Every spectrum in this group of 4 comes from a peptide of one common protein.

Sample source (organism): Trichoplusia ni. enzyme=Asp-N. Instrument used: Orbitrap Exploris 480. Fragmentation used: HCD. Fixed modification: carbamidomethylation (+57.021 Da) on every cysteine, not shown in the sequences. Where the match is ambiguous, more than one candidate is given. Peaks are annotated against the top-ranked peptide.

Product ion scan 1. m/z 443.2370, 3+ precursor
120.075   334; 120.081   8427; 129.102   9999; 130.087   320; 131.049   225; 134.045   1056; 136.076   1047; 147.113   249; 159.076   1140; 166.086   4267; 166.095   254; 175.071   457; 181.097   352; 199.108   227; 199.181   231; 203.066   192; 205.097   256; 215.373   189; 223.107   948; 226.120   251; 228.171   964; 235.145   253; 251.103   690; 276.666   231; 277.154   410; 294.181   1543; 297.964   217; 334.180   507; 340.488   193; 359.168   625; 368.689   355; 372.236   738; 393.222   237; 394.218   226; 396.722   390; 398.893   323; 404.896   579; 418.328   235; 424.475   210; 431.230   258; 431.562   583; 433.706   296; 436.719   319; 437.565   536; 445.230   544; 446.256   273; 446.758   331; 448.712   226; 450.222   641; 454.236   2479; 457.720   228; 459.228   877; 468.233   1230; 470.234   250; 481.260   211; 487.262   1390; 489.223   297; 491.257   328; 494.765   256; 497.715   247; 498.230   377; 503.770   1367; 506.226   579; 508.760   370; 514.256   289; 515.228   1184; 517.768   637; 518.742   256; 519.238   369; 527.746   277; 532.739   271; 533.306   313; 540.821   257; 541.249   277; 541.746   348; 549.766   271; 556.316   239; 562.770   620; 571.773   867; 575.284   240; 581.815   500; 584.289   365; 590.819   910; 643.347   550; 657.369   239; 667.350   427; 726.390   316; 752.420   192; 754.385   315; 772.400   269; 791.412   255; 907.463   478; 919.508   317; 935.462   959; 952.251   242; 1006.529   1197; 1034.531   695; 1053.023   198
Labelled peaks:
166.086,y1 +F
294.181,y2 +K
556.316,y4 +YV
643.347,y5 +S
404.896,y10+++
203.066,b2 +DS
359.168,b3 +R
487.262,b4 +K
772.400,b7 +PTS
935.462,b8 +Y
468.233,b8++
1034.531,b9 +V
517.768,b9++
581.815,b10++ +K
277.154,y2-NH3
726.390,y6-H2O
470.234,b4-NH3
667.350,b6-H2O
334.180,b6-H2O++
754.385,b7-H2O
459.228,b8-H2O++
508.760,b9-H2O++
175.071,a2
907.463,a8
1006.529,a9
437.565,prec-NH3+++
372.236,int(SRK)
120.081,imm F
136.076,imm Y
Rank 1: DSRKPTSYVKF, 0.99

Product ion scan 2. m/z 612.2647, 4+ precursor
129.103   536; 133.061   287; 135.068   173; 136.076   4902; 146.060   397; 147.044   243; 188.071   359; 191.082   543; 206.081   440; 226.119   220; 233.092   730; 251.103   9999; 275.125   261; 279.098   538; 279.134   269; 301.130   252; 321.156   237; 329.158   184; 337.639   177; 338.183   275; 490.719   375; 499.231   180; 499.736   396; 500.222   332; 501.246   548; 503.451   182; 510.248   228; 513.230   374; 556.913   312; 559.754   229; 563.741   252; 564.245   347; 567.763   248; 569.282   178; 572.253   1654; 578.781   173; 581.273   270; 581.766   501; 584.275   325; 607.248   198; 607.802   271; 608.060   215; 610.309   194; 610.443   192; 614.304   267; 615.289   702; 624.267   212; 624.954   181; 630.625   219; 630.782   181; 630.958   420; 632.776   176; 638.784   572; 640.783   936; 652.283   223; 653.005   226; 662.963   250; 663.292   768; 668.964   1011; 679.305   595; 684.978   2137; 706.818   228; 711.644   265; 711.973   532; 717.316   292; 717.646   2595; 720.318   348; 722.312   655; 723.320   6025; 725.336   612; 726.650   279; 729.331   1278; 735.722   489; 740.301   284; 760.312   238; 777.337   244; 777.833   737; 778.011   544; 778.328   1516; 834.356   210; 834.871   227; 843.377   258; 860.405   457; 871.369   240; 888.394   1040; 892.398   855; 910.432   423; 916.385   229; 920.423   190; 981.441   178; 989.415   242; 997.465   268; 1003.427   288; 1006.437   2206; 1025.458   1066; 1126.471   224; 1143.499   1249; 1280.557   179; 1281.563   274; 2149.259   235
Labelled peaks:
338.183,y2 +RY
501.246,y3 +Y
615.289,y4 +N
729.331,y5 +N
892.398,y6 +Y
1006.437,y7 +N
1143.499,y8 +H
572.253,y8++
1280.557,y9 +H
640.783,y9++
722.312,y10++ +Y
834.871,y12++ +PQ
556.913,y12+++
684.978,y17+++
723.320,y18+++ +D
279.098,b2 +DY
607.248,b5 +DGR
1003.427,b10
652.283,b12++ +YH
777.833,b14++ +HN
916.385,b16++ +YN
321.156,y2-NH3
989.415,y7-NH3
1126.471,y8-NH3
563.741,y8-NH3++
251.103,a2
226.119,int(PQ)
275.125,int(HH)
301.130,int(YH)
329.158,int(DGR)
136.076,imm Y
564.245,y8-NH3++ isotope
1281.563,y9 isotope
Rank 1: DYDGRGGGPQYHHNYNNYRY, 0.99

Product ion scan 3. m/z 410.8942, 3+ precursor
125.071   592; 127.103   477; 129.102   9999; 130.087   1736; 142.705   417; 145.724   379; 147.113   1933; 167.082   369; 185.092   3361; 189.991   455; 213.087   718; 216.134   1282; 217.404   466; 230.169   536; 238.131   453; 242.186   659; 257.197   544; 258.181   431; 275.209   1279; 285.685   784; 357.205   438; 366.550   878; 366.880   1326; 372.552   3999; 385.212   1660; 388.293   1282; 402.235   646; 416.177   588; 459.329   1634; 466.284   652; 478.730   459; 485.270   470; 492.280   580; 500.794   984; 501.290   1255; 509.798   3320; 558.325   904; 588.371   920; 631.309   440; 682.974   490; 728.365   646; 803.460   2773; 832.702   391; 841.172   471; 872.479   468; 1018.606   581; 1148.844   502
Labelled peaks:
147.113,y1 +K
275.209,y2 +K
388.293,y3 +I
459.329,y4 +A
230.169,y4++
588.371,y5 +E
803.460,y7 +TN
402.235,y7++
466.284,y8++ +K
509.798,y9++ +S
558.325,y10++ +P
372.552,y10+++
213.087,b2 +DP
129.102,y1-H2O
130.087,y1-NH3
257.197,y2-H2O
258.181,y2-NH3
285.685,y5-H2O++
500.794,y9-H2O++
501.290,y9-NH3++
185.092,a2
216.134,int(SK)
242.186,int(IK)
416.177,int(TNEA)
Rank 1: DPSKTNEAIKK, 0.99

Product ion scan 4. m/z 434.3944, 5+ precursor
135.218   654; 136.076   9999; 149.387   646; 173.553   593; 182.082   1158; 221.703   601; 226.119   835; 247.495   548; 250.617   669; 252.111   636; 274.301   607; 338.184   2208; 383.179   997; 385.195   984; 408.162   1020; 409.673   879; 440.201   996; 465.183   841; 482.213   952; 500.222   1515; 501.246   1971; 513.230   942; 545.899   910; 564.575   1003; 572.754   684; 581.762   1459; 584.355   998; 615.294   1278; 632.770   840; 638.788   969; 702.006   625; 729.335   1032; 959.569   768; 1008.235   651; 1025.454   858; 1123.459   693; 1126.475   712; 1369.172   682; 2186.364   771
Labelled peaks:
182.082,y1 +Y
338.184,y2 +R
501.246,y3 +Y
615.294,y4 +N
729.335,y5 +N
500.222,b6
250.617,b6++
1025.454,b10
513.230,b10++
581.762,b11++ +H
638.788,b12++ +N
1126.475,y8-NH3
482.213,b6-H2O
572.754,b11-H2O++
226.119,int(PQ)
252.111,int(HN)
136.076,imm Y
Rank 1: DGRGGGPQYHHNYNNYRY, 0.99

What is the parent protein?
Serine/arginine repetitive matrix protein 1-like (LOC113503657, A0A7E5WMZ1).

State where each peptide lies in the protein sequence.
DSRKPTSYVKF (81-91), DPSKTNEAIKK (124-134), DYDGRGGGPQYHHNYNNYRY (681-700), DGRGGGPQYHHNYNNYRY (683-700).

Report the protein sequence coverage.
42/700 residues (6%).